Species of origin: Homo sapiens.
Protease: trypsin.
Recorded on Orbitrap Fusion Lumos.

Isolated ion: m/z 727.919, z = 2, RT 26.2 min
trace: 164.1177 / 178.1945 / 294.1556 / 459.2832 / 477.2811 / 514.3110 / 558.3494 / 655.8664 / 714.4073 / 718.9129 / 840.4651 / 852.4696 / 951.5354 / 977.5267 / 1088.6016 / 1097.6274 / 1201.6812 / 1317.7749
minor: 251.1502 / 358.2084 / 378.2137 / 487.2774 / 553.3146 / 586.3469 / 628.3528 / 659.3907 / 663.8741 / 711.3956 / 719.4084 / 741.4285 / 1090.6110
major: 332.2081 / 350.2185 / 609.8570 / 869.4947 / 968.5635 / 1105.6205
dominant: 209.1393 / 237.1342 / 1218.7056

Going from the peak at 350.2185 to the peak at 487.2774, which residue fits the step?
Taking the difference yields 137.0589, in agreement with histidine (H), residue mass 137.0589.

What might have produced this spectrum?
HVLHVQLNRPNK (high)

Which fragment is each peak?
{"209.1393": "a2", "237.1342": "b2", "251.1502": "LH internal", "332.2081": "b3-H2O", "350.2185": "b3", "358.2084": "y3", "459.2832": "a4", "487.2774": "b4", "514.3110": "y4", "553.3146": "y9++", "558.3494": "a5", "586.3469": "b5", "609.8570": "y10++", "628.3528": "y5", "659.3907": "y11++", "714.4073": "b6", "718.9129": "p-H2O++", "719.4084": "p-NH3++", "852.4696": "y7-NH3", "869.4947": "y7", "951.5354": "y8-NH3", "968.5635": "y8", "1088.6016": "y9-NH3", "1097.6274": "b9", "1105.6205": "y9", "1201.6812": "y10-NH3", "1218.7056": "y10", "1317.7749": "y11"}

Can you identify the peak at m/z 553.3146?
The identity of the m/z 553.3146 peak is y9++: the last 9 residues (HVQLNRPNK), charge 2+.

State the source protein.
Delta(3,5)-Delta(2,4)-dienoyl-CoA isomerase, mitochondrial (ECH1, Q13011), residues 66 to 77.

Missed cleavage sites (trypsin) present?
No site was missed.

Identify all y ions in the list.
y3, y4, y5, y7, y8, y9, y10 and y11.